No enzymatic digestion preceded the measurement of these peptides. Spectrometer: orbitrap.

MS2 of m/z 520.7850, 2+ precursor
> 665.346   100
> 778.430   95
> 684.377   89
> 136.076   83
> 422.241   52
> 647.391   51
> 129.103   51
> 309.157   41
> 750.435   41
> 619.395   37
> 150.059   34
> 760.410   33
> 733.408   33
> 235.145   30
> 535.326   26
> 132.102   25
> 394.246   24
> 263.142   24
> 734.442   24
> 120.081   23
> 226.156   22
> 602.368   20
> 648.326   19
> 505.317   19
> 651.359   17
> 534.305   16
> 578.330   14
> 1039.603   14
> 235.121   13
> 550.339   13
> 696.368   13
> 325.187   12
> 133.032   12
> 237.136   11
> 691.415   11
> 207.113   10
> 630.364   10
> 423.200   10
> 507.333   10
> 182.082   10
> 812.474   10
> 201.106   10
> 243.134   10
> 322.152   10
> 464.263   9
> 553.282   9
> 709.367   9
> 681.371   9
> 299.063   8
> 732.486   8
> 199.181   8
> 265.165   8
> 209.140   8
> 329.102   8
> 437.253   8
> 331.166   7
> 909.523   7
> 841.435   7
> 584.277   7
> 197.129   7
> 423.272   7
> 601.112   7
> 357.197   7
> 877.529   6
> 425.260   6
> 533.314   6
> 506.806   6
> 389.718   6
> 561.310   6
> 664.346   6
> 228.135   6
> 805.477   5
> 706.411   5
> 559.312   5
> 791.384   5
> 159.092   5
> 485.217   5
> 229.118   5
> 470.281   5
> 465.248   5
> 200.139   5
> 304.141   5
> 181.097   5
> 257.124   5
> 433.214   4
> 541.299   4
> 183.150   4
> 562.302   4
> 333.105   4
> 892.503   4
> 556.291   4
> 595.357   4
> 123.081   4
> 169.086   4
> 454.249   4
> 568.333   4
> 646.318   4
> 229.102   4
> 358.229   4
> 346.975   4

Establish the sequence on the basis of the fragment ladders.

Precursor: m/z 520.7850; charge: 2+; neutral mass: 1039.555 Da.

Here is the y series, read from the C-terminus and starting from water plus a proton (19.018):
y1 150.059: +131.041 = M
y2 263.142: +113.083 = L/I
y 684.377: +421.235 = residues left unassigned
y 812.474: +128.097 = K
y 909.523: +97.049 = P
Gap between the last y ion and the whole peptide (MH+): 131.04 = M

b-ion ladder, read starting at the N-terminus, from a single proton (1.007):
b2 229.102: +228.095 = a gap consistent with D + L/I, or E + V, or M + P, or N + N
b3 357.197: +128.095 = K
b4 454.249: +97.052 = P
b6 665.346: +211.097 = a gap consistent with N + P
b7 778.430: +113.084 = L/I
Step from the final b ion to the whole peptide (MH+ - H2O): 244.12 = a gap consistent with F + P, or L/I + M

That gives MPKP[gap 211.097]LLM; these steps do not settle the rest. L is written for L/I.

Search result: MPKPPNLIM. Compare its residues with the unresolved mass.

PN accounts for the 211.097 gap (calc. 211.096).
Whole peptide: calculated 1039.556 Da, measured 1039.555.

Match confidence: very strong, 99%
Ions assigned: y1 = 150.059 | a2 = 201.106 | b2 = 229.102 | y2 = 263.142 | int PPN = 309.157 | int PNL = 325.187 | b3 = 357.197 | b7++ = 389.718 | int PPNL = 422.241 | b8-H2O++ = 437.253 | b4 = 454.249 | int PKPPN = 534.305 | int PPNLI = 535.326 | int PKPPNL = 647.391 | b6 = 665.346 | y6 = 684.377 | a7 = 750.435 | b7 = 778.430 | y7 = 812.474 | y8-NH3 = 892.503 | y8 = 909.523